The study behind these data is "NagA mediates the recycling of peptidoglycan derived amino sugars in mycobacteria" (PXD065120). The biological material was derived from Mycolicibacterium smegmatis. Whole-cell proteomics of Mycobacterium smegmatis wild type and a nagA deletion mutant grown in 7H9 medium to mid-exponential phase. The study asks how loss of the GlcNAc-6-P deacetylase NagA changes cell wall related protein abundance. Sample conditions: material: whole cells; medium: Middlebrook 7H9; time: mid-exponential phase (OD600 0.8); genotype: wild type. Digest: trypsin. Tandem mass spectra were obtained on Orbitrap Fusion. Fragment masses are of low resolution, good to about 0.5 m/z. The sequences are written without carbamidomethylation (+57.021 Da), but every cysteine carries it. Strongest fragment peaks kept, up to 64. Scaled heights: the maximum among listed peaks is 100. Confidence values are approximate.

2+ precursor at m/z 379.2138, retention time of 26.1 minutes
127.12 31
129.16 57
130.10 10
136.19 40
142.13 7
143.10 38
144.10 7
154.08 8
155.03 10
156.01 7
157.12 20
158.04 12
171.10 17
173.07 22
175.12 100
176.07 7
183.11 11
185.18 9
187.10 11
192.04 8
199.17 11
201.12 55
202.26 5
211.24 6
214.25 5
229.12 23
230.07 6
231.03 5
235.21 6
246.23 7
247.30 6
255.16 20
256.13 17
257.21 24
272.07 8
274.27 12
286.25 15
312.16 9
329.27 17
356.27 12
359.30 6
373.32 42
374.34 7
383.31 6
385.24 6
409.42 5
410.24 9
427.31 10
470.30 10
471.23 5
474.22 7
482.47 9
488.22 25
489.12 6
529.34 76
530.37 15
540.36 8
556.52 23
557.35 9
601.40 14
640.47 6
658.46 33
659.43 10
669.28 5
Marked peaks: 175.12 [y1]; 272.07 [y2]; 373.32 [y3]; 488.22 [y4]; 601.40 [y5]; 157.12 [b2]; 385.24 [b4]; 255.16 [y2-NH3]; 470.30 [y4-H2O]; 129.16 [a2]; 374.34 [y3 M+1]; 489.12 [y4 M+1]
Top hit: GVIDTPR
Posterior probability: 80%
Other contenders: IDGSPLR (15%)
The evidence is split between these peptides.
Precursor neutral mass: 756.413 Da